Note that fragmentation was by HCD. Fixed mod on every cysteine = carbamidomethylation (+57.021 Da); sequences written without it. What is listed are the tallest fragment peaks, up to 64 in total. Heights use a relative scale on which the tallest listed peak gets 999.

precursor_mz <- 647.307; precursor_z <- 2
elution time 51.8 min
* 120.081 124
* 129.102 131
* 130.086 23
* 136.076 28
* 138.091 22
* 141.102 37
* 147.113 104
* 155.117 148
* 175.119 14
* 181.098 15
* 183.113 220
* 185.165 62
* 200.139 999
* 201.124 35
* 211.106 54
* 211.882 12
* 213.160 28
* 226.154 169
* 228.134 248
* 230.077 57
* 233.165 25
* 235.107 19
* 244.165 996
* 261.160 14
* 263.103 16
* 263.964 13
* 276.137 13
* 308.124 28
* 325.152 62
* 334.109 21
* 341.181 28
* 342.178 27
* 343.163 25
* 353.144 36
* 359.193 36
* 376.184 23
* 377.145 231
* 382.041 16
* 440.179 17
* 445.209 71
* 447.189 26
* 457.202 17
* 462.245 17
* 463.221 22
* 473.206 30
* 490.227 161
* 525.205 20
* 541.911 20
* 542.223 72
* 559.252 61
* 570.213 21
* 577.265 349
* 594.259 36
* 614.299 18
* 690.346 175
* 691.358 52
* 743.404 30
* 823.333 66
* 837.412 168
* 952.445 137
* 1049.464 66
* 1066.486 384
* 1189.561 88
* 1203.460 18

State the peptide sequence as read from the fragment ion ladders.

The uncharged mass of the precursor at m/z 647.307 (2+) is 1292.599 Da.

y series (read from the C-terminus; start 19.018, water plus a proton):
y1 147.113: +128.095 = K
y2 244.165: +97.052 = P
y3 359.193: +115.028 = D
y4 490.227: +131.034 = M
y5 577.265: +87.038 = S
y6 690.346: +113.081 = L/I
y7 837.412: +147.066 = F
y8 952.445: +115.033 = D
y9 1066.486: +114.041 = N
Beyond the last y ion, up to the whole peptide (MH+): 227.12 = a mass that would fit A + R, or L/I + N, or Q + V

Reading from the N-terminal end, the b series starts at a proton (1.007):
b2 228.134: +227.127 = a mass that would fit A + R, or L/I + N, or Q + V
b3 342.178: +114.044 = N
b4 457.202: +115.024 = D

Result: {227.127}NDFLSMDPK, incomplete where a mass is shown. L = Leu or Ile.

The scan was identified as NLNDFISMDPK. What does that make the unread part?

- NL: calculated 227.127, observed 227.127
The peptide's calculated mass is 1292.607 Da.

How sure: very high, 99%
Assignments: F immonium 120.08, y1-H2O 129.10, y1-NH3 130.09, y1 147.11, int(IS-H2O) 183.11, a2 200.14, int(IS) 201.12, b2-NH3 211.11, y2-H2O 226.15, b2 228.13, int(ND) 230.08, int(FI-CO) 233.17, int(DF-CO) 235.11, y2 244.17, int(FI) 261.16, int(DF) 263.10, b3-NH3 325.15, int(SMD) 334.11, y3-H2O 341.18, b3 342.18, int(LND) 343.16, y3 359.19, int(DFI) 376.18, int(NDF) 377.15, b4-NH3 440.18, int(ISMD) 447.19, b4 457.20, int(DFIS) 463.22, y4-NH3 473.21, y4 490.23, y5-H2O 559.25, y5 577.27, y6 690.35, y7 837.41, y8 952.45, y9-NH3 1049.46, y9 1066.49